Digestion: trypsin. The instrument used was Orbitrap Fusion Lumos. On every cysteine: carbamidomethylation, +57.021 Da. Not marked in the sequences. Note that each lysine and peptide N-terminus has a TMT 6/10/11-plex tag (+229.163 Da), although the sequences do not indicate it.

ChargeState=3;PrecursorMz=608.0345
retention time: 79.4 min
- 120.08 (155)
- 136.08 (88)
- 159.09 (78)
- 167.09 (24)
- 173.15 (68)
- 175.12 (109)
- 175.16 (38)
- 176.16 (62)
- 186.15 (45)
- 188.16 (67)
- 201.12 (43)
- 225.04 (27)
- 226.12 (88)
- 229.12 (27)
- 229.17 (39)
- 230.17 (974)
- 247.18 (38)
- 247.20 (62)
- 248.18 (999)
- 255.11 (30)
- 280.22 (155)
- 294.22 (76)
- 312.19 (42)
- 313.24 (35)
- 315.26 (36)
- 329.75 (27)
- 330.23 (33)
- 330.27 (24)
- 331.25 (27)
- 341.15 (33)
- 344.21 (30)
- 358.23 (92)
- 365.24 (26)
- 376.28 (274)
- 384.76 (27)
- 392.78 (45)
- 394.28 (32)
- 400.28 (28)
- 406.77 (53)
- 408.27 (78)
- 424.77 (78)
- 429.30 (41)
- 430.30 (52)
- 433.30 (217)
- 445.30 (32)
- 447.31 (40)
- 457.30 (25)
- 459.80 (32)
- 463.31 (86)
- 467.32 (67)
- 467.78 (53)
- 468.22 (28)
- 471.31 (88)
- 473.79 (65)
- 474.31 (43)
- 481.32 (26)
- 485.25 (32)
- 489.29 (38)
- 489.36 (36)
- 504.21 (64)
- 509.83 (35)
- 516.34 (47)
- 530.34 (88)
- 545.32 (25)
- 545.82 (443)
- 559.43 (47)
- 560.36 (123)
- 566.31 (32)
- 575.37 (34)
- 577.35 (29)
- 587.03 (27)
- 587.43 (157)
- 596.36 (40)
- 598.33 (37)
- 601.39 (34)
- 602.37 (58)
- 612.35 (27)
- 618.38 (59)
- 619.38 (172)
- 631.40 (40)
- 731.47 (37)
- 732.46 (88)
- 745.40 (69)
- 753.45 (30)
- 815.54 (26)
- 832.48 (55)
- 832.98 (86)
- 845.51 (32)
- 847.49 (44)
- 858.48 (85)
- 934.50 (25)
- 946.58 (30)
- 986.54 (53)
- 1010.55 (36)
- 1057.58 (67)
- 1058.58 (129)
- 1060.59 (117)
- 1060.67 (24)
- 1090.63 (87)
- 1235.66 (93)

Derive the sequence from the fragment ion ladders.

The precursor appears at m/z 608.0345 with charge 3+; its neutral mass is 1821.082 Da.

y series from the C-terminal end, starting value H2O + H+ (19.018):
y1 376.28: +357.26 = K(+229.16)
y2 433.30: +57.02 = G
y3 619.38: +186.08 = W
y4 732.46: +113.08 = L/I
y5 847.49: +115.03 = D
y6 1010.55: +163.06 = Y
y8 1235.66: +225.11 = a gap (could be P + Q, in either order)
From the last y ion up to MH+: 586.43 = K(+229.16) with the terminal +229.16

We read the b series from the N-terminus, starting from a proton (1.007):
b1 587.43: +586.42 = K(+229.16) with the terminal +229.16
b? 1090.63: +503.20 = a gap that this step does not resolve

Combined: K(225.11 Da)YDLWGK. These steps give only the mass of each gap. Any L could be I.

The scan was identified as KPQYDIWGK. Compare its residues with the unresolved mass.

The gap of 225.11 is PQ, calculated 225.111.
The whole peptide comes to 1821.076 Da, against 1821.082 measured.

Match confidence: 99%
Annotated peaks: 376.28 (y1 +K), 433.30 (y2 +G), 619.38 (y3 +W), 732.46 (y4 +I), 847.49 (y5 +D), 1010.55 (y6 +Y), 1235.66 (y8 +PQ), 587.43 (b1 +K), 294.22 (b1^2+), 406.77 (b3^2+ +PQ), 1090.63 (b5 +YD), 545.82 (b5^2+), 602.37 (b6^2+ +I), 559.43 (a1), 504.21 (PQYD internal), 136.08 (imm. Y), 159.09 (imm. W), 230.17 (cleaved tag)